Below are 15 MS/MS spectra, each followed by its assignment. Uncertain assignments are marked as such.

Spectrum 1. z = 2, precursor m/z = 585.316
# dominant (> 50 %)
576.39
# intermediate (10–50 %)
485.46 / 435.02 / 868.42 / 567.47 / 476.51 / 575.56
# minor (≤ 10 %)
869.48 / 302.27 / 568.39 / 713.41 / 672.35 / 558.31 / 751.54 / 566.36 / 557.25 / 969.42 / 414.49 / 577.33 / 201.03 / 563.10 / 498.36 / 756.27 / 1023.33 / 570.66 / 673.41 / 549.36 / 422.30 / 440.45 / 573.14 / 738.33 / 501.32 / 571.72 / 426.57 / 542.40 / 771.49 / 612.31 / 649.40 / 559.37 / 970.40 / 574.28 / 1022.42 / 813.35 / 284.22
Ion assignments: 558.31 = y6, 672.35 = y7 +N, 868.42 = y9 +PV, 435.02 = y9^2, 969.42 = y10 +T, 485.46 = y10^2, 201.03 = b2 +AE, 302.27 = b3 +T, 498.36 = b5 +PV, 476.51 = y10-H2O^2, 576.39 = p-H2O^2, 559.37 = y6 isotope, 673.41 = y7 isotope, 869.48 = y9 isotope, 970.40 = y10 isotope
First choice: AETPVNGSPAVK
Estimated confidence: high, 90%
Other contenders: n/a
PTMs: none

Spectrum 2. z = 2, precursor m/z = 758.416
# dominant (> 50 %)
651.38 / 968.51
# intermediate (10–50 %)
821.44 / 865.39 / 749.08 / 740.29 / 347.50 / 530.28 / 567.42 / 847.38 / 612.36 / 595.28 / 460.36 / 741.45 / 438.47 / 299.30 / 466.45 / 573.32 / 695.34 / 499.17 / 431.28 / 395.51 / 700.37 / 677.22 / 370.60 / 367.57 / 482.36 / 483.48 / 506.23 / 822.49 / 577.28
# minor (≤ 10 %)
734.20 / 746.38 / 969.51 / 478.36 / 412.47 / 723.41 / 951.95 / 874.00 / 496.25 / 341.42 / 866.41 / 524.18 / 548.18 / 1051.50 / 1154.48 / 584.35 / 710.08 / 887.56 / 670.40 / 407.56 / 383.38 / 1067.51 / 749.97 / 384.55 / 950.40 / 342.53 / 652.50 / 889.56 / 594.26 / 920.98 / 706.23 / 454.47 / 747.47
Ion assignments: 651.38 = y5, 821.44 = y7 +GI, 968.51 = y8 +F, 1067.51 = y9 +V, 1154.48 = y10 +S, 548.18 = b5, 695.34 = b6 +F, 865.39 = b8 +GI, 746.38 = y6-H2O, 431.28 = b4-H2O, 530.28 = b5-H2O, 677.22 = b6-H2O, 847.38 = b8-H2O, 749.08 = p-H2O^2, 652.50 = y5 isotope, 822.49 = y7 isotope, 866.41 = b8 isotope, 969.51 = y8 isotope
First choice: DVFSVFGIPFFLK
Estimated confidence: very high, 98%
Other contenders: n/a
PTMs: none

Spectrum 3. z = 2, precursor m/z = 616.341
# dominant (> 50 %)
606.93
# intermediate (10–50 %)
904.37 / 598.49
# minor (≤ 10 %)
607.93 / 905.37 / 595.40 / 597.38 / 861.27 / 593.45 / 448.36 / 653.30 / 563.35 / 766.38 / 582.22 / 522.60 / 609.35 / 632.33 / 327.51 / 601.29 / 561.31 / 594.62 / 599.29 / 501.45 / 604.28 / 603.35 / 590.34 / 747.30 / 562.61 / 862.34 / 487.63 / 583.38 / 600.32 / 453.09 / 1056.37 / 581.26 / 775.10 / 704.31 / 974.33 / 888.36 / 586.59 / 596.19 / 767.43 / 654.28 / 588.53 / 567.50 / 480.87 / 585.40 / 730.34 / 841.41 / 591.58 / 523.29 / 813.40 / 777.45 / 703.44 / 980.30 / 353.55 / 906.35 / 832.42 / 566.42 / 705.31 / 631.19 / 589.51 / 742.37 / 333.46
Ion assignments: -
First choice: unidentified

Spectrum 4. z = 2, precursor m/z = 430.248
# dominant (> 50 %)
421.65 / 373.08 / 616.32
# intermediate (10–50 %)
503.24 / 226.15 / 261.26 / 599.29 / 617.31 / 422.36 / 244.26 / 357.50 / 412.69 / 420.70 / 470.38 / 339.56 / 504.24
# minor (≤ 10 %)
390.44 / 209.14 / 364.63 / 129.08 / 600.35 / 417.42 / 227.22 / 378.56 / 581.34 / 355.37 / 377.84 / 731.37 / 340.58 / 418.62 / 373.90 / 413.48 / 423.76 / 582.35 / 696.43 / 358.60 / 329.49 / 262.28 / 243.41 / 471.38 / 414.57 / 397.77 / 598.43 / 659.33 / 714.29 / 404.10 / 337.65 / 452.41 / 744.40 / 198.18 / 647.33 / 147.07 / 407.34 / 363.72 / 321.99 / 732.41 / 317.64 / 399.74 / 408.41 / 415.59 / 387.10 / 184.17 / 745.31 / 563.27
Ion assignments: 261.26 = y2 +NK, 390.44 = y3 +E, 503.24 = y4 +L, 616.32 = y5 +L, 744.40 = y6 +K, 373.08 = y6^2, 244.26 = b2 +DK, 470.38 = b4 +LL, 599.29 = b5 +E, 598.43 = y5-H2O, 226.15 = b2-H2O, 452.41 = b4-H2O, 581.34 = b5-H2O, 696.43 = b6-NH3, 357.50 = b3 or b6^2, 421.65 = p-H2O^2, 471.38 = b4 isotope, 504.24 = y4 isotope, 600.35 = b5 isotope, 617.31 = y5 isotope
First choice: DKLLENK
Estimated confidence: high, 90%
Other contenders: n/a
PTMs: none

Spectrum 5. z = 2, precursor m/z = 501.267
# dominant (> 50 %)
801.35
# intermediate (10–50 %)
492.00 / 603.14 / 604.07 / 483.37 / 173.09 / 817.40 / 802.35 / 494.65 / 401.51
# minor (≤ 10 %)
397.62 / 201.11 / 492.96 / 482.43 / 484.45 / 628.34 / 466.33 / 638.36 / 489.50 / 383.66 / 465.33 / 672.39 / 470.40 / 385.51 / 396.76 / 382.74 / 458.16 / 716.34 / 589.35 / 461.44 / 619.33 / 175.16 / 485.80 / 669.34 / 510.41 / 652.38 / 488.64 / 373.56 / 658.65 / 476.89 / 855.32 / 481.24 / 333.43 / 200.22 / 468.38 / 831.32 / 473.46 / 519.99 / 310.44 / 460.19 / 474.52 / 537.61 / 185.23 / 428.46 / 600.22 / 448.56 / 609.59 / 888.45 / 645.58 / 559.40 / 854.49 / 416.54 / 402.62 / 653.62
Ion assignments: 559.40 = y4, 672.39 = y5 +I, 801.35 = y6 +E, 401.51 = y6^2, 888.45 = y7 +S, 201.11 = b2 +LS, 669.34 = b6, 855.32 = b7 +W, 173.09 = a2, 492.00 = p-H2O^2, 802.35 = y6 isotope
First choice: LSEIPEWK
Estimated confidence: low, 60%
Other contenders: n/a

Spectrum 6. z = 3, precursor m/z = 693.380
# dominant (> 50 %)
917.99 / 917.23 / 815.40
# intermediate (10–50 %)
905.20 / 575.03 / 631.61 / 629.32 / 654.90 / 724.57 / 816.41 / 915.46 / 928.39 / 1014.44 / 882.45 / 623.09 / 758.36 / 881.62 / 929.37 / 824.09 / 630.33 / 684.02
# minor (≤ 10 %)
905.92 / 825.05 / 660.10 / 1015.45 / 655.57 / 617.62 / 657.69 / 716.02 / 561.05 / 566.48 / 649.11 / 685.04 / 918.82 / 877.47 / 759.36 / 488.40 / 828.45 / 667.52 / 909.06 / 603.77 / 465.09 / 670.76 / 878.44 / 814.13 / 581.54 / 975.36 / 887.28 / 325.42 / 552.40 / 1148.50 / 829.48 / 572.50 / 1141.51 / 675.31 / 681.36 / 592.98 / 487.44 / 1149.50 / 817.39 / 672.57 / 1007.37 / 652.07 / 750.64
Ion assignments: -
First choice: no reliable match

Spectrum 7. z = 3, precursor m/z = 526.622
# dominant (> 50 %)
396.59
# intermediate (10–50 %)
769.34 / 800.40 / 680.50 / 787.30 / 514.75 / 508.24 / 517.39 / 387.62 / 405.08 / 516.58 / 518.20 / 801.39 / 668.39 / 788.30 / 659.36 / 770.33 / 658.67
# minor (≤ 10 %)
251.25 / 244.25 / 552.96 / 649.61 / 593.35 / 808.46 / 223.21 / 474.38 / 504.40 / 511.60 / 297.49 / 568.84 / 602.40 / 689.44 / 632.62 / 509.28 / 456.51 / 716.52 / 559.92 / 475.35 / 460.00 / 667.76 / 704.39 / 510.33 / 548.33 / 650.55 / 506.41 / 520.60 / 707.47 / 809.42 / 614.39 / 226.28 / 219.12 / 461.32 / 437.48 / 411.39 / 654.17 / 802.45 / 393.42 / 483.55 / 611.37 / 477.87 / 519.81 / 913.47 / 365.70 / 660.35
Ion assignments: 244.25 = y2 +PK, 593.35 = y5 +HVI, 396.59 = y7^2 +PT, 504.40 = y9^2 +TD, 568.84 = y10^2 +E, 689.44 = y12^2 +LK, 787.30 = b7, 611.37 = b11^2, 680.50 = y12-H2O^2, 769.34 = b7-H2O, 552.96 = b10-H2O^2, 770.33 = b7-H2O isotope, 788.30 = b7 isotope
First choice: EALKETDPTHVIPK
Estimated confidence: very high, 98%
Other contenders: n/a
PTMs: none

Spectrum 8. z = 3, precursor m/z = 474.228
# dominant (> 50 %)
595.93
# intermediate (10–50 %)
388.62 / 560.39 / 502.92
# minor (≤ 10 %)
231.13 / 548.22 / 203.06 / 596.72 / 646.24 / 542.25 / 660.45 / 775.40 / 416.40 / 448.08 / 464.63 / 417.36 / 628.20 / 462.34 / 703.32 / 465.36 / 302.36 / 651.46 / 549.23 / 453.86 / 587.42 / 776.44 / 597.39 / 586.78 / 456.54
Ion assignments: 448.08 = y3 +WDK, 595.93 = y10^2, 646.24 = y11^2 +T, 231.13 = b2 +ET, 560.39 = y4-NH3, 203.06 = a2
First choice: ETLENGSIEWDK
Estimated confidence: very low, 25%
Other contenders: n/a

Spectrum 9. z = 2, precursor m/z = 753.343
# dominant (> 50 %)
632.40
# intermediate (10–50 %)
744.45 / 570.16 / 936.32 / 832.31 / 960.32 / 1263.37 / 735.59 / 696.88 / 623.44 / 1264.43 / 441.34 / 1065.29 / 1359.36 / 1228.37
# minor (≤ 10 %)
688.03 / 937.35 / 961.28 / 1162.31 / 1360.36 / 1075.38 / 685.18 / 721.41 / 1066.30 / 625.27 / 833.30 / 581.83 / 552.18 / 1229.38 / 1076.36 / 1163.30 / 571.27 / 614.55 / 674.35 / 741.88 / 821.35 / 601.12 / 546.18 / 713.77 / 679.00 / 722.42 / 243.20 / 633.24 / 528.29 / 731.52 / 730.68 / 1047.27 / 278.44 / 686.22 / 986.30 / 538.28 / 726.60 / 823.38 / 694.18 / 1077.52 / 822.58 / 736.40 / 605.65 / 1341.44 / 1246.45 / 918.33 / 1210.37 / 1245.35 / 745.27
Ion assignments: -
First choice: no reliable match

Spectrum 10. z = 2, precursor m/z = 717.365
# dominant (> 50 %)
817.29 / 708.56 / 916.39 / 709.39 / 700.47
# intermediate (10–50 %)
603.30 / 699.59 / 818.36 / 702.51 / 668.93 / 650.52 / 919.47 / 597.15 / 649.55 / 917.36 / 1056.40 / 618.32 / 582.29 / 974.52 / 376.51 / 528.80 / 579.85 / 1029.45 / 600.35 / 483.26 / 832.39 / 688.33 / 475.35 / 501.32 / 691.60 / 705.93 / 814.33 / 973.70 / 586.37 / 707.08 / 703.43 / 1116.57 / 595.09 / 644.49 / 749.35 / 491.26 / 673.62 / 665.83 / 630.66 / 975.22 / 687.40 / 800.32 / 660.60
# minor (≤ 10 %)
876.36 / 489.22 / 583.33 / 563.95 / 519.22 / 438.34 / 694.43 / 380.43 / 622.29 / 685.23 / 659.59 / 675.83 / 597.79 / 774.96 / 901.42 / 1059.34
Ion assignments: -
First choice: no reliable match

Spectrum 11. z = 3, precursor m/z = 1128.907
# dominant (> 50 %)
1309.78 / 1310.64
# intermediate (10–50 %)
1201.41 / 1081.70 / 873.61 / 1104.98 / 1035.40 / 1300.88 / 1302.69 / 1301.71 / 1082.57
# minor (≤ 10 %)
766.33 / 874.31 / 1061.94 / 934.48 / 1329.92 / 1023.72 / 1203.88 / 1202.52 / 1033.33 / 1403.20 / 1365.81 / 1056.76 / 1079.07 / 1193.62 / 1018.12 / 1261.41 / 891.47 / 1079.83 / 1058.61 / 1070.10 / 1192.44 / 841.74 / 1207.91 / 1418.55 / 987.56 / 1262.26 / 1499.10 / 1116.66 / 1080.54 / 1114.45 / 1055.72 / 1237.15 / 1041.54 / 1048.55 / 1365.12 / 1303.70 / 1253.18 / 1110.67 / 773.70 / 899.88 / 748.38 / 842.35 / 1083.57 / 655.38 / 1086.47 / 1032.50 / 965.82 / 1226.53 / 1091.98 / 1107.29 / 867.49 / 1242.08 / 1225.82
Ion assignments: -
First choice: none found

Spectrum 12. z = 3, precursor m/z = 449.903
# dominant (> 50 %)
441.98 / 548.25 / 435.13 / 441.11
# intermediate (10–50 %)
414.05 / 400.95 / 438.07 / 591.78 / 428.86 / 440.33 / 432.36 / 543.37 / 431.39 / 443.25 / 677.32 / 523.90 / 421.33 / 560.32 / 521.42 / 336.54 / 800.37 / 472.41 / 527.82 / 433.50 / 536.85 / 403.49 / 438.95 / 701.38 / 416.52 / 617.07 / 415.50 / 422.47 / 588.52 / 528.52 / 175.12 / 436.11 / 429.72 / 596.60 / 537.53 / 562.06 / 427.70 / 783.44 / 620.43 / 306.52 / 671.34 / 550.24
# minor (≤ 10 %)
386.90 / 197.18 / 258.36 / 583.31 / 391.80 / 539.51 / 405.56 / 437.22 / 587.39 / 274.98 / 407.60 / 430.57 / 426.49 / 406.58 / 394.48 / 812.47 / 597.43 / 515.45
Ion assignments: 175.12 = y1 +R, 435.13 = y3 +EM, 548.25 = y4 +L, 677.32 = y5 +E, 543.37 = b5, 671.34 = b6 +Q, 800.37 = b7 +E, 400.95 = b7^2, 587.39 = b10^2 +LEM, 436.11 = y3 isotope
First choice: KETIAQELEMR
Estimated confidence: high, 95%
Other contenders: n/a
PTMs: none

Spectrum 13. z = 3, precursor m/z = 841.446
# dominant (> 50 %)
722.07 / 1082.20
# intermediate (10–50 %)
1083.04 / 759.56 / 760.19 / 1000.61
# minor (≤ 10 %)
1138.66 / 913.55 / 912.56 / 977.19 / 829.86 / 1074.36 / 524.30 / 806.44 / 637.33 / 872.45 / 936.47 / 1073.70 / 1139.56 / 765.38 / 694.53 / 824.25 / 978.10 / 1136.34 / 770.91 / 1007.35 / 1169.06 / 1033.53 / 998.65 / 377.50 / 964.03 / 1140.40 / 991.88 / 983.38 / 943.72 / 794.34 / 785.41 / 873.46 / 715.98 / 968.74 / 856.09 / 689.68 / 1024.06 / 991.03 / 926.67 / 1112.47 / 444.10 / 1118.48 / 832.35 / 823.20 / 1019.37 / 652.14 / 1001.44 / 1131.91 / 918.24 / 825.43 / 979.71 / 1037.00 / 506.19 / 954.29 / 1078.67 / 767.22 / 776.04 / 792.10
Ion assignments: 872.45 = y7, 977.19 = y16^2, 1033.53 = y17^2 +I, 1082.20 = y18^2 +P, 722.07 = y18^3, 1138.66 = y19^2 +L, 759.56 = y19^3, 637.33 = b11^2, 873.46 = y7 isotope
First choice: VFLPIQNQDAFMVFPMLMRPK
Estimated confidence: very high, 99%
Other contenders: n/a
PTMs: none

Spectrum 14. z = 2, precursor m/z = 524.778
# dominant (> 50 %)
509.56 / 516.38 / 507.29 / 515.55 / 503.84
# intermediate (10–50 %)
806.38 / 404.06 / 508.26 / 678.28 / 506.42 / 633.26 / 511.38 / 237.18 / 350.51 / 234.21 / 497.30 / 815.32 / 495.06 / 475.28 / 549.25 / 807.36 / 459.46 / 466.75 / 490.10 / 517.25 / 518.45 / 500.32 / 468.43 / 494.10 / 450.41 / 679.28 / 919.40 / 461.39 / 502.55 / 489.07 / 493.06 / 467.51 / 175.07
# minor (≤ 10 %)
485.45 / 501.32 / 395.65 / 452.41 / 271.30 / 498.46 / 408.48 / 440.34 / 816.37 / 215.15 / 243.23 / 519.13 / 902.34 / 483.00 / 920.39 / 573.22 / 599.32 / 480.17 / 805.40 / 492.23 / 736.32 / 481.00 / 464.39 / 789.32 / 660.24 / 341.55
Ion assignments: 234.21 = y2 +SK, 549.25 = y5 +VSE, 678.28 = y6 +E, 806.38 = y7 +K, 404.06 = y7^2, 468.43 = y8^2 +E, 243.23 = b2 +LE, 500.32 = b4 +KE, 599.32 = b5 +V, 815.32 = b7 +SE, 902.34 = b8 +S, 660.24 = y6-H2O, 789.32 = y7-NH3, 215.15 = a2, 515.55 = p-H2O^2, 679.28 = y6 isotope, 807.36 = y7 isotope, 816.37 = b7 isotope
First choice: LEKEVSESK
Estimated confidence: high, 95%
Other contenders: n/a
PTMs: none

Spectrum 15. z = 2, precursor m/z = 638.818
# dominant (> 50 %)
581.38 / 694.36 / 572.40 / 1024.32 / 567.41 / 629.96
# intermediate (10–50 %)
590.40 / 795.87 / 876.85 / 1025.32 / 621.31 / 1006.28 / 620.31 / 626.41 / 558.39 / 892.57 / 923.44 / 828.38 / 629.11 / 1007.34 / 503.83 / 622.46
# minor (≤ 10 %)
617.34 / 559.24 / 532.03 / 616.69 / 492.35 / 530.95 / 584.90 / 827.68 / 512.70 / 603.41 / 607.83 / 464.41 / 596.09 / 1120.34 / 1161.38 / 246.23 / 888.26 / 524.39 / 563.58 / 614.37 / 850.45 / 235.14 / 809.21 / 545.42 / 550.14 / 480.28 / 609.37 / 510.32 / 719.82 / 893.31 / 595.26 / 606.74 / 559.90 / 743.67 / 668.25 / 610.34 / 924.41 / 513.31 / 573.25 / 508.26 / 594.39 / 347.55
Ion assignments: -
First choice: unassigned

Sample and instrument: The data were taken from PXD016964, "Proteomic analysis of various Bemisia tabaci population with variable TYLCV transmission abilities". Organism of origin: Bemisia tabaci. Cleaved with trypsin. The data come from LTQ Orbitrap Velos. MS2 resolution: low (0.5 m/z tolerance).